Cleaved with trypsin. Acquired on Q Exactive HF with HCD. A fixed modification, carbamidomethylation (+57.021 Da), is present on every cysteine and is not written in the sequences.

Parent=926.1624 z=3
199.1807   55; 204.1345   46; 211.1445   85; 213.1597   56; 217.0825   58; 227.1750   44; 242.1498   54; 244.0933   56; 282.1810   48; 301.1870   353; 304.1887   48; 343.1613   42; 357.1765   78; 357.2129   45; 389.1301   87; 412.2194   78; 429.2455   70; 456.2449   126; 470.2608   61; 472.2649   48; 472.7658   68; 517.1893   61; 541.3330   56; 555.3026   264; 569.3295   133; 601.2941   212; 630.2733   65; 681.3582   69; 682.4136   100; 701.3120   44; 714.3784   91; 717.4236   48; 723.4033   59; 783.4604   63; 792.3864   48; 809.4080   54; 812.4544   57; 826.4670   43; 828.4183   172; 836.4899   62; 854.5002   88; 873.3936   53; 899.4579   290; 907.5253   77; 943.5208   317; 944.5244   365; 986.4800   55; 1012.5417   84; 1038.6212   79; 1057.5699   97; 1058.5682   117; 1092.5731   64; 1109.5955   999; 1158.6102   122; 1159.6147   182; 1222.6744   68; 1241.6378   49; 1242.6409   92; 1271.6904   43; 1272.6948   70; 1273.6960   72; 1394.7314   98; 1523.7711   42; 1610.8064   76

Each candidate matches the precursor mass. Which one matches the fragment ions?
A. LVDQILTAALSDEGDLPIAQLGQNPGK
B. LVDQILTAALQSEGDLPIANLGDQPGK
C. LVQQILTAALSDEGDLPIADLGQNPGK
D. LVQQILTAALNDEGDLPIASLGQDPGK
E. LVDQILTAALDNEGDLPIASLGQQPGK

The peptide is LVDQILTAALQSEGDLPIANLGDQPGK (B).

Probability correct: 99%
Peak annotations: y2 = 204.13, internal LP = 211.14, b2 = 213.16, internal SE = 217.08, internal QI = 242.15, internal DQ = 244.09, internal PIA = 282.18, y3 = 301.19, internal VDQ = 343.16, internal DQI = 357.18, internal LTAA = 357.21, internal SEGD = 389.13, y4-NH3 = 412.22, y4 = 429.25, b4 = 456.24, internal DQIL = 470.26, a5 = 541.33, y11^2+ = 555.30, b5 = 569.33, y6 = 601.29, b6 = 682.41, y7 = 714.38, b7 = 783.46, y8 = 828.42, b8-H2O = 836.49, b8 = 854.50, y9 = 899.46, b9-H2O = 907.53, y10 = 1012.54, b10 = 1038.62, y11-NH3 = 1092.57, y11 = 1109.60, y12 = 1222.67, y14 = 1394.73, y15 = 1523.77, y16 = 1610.81
Probably mixed in: ILDNSATQLGLDFLITNPETLQTVR, 3+, precursor 924.83. Ions: b2 = 227.18, y6 = 717.42, y8 = 943.52, y9 = 1057.57, y10 = 1158.61, b12 = 1241.64, y11 = 1271.69